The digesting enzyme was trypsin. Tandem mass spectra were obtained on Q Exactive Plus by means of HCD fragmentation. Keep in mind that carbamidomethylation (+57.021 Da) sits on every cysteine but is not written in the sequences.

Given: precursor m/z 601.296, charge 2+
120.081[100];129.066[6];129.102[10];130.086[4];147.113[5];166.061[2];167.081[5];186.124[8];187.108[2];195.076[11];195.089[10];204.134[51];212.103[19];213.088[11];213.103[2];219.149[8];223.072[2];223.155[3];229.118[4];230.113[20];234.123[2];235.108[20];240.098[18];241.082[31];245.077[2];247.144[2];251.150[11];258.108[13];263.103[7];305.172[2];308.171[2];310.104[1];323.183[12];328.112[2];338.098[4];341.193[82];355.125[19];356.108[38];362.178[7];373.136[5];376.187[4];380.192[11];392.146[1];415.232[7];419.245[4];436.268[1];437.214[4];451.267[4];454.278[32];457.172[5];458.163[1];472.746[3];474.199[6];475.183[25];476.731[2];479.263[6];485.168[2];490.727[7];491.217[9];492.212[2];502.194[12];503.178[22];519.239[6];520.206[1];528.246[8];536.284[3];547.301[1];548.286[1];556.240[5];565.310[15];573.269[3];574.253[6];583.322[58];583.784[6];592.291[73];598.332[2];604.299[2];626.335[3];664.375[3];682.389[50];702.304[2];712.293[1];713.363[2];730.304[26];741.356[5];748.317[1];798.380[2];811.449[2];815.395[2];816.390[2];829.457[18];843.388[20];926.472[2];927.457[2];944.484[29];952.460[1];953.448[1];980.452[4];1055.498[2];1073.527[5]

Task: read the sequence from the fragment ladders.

With m/z 601.296 and charge 2+, the precursor has a neutral mass of 1200.577 Da.

y series, reading in from the C-terminus, initial value water plus a proton (19.018):
y1 147.113: +128.095 = K
y2 204.134: +57.021 = G
y3 341.193: +137.059 = H
y4 454.278: +113.085 = L/I
y5 583.322: +129.044 = E
y6 682.389: +99.067 = V
y7 829.457: +147.068 = F
y8 944.484: +115.027 = D
y9 1073.527: +129.043 = E
MH+ exceeds the last y ion by 128.06, corresponding to Q

The b series goes from the N-terminus, and its starting value is a proton (1.007):
b2 258.108: +257.101 = a mass that would fit A + W, or C(+57.02) + P, or E + Q
b3 373.136: +115.028 = D
b4 520.206: +147.070 = F
b6 748.317: +228.111 = a mass that would fit D + L/I, or E + V, or M + P

The spectrum is assigned to QEDFVEIHGK, calculated mass 1200.578 Da. Caveat: nothing in these steps tells L from I.

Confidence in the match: confident, 99%
Peak assignments: imm. F at 120.081, y1-H2O at 129.102, y1-NH3 at 130.086, y1 at 147.113, y2-H2O at 186.124, y2-NH3 at 187.108, int HG at 195.089, y2 at 204.134, int FV-CO at 219.149, int IH-CO at 223.155, int VE at 229.118, a2 at 230.113, int DF-CO at 235.108, b2-H2O at 240.098, b2-NH3 at 241.082, int ED at 245.077, int FV at 247.144, int IH at 251.150, b2 at 258.108, int DF at 263.103, int IHG at 308.171, y3-H2O at 323.183, y3 at 341.193, b3-H2O at 355.125, b3-NH3 at 356.108, b3 at 373.136, int FVE at 376.187, int EIH at 380.192, int EDF at 392.146, y7(2+) at 415.232, y4-H2O at 436.268, int EIHG at 437.214, y4 at 454.278, y8(2+) at 472.746, int VEIH at 479.263, b8-H2O(2+) at 490.727, b8-NH3(2+) at 491.217, a4 at 492.212, b4-H2O at 502.194, b4-NH3 at 503.178, b9-H2O(2+) at 519.239, b4 at 520.206, b9(2+) at 528.246, y5-H2O at 565.310, y5 at 583.322, parent-H2O(2+) at 592.291, y6-H2O at 664.375, y6 at 682.389, b6-H2O at 730.304, b6 at 748.317, y7-H2O at 811.449, y7 at 829.457, b7-H2O at 843.388, y8-H2O at 926.472, y8-NH3 at 927.457, y8 at 944.484, b8-H2O at 980.452, y9 at 1073.527